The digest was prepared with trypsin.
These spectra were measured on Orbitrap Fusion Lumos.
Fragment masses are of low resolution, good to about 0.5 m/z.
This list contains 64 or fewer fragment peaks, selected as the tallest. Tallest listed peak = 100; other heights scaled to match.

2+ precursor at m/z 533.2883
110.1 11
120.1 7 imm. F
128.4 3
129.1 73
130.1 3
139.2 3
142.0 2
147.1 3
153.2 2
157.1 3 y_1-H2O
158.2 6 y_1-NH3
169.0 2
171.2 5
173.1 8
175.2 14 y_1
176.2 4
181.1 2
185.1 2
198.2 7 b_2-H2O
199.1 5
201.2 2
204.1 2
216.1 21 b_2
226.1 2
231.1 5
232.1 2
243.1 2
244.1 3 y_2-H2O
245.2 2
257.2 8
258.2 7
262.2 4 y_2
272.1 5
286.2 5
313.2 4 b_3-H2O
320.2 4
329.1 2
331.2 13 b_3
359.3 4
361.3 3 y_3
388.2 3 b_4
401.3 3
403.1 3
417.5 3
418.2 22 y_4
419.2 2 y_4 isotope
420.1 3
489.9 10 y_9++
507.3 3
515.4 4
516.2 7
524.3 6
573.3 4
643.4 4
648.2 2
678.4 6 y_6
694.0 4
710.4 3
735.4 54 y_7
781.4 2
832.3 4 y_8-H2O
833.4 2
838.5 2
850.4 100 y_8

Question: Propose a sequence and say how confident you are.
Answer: SKDGFLGVSR, probability 0.99

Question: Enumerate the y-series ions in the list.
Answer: y1, y2, y3, y4, y6, y7, y8 and y9.

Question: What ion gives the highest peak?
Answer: The ion y_8 gives the peak at m/z 850.4; it corresponds to the last 8 residues (DGFLGVSR), charge 1+.